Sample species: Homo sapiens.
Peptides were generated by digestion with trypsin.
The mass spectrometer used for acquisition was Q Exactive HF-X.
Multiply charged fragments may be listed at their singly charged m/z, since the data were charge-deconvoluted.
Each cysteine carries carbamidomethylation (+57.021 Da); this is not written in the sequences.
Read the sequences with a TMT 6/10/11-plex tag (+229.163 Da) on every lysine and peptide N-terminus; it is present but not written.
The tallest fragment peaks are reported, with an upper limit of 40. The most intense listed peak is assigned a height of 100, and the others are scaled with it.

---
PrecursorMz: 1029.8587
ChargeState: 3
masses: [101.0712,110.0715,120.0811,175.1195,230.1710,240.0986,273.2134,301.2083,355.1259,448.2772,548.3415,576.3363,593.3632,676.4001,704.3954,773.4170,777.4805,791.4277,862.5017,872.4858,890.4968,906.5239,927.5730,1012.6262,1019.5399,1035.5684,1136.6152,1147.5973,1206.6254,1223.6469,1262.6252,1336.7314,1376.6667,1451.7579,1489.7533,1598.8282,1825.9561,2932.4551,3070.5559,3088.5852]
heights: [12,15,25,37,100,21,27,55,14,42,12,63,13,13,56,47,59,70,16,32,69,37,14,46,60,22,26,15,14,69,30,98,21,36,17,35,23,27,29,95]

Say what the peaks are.
101.0712: imm(Q) | 120.0811: imm(F) | 175.1195: y1 | 230.1710: whole tag | 273.2134: a1 | 301.2083: b1 | 448.2772: b2 | 548.3415: a3 | 576.3363: b3 | 676.4001: a4 | 704.3954: b4 | 773.4170: b5-H2O | 777.4805: y5 | 791.4277: b5 | 862.5017: a6 | 872.4858: b6-H2O | 890.4968: b6 | 906.5239: y6 | 1019.5399: b7 | 1035.5684: y7 | 1136.6152: y8 | 1147.5973: b8 | 1206.6254: y9-NH3 | 1223.6469: y9 | 1262.6252: b9 | 1336.7314: y10 | 1376.6667: b10 | 1451.7579: y11 | 1489.7533: b11 | 1598.8282: y12 | 1825.9561: y14

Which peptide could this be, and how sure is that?
#1 AFQQSVEQDNLFDISTEEGSTKR (confidence 0.99)

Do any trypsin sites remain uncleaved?
The enzyme failed to cut after K22, giving a count of 1.

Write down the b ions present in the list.
b1, b2, b3, b4, b5, b6, b7, b8, b9, b10 and b11.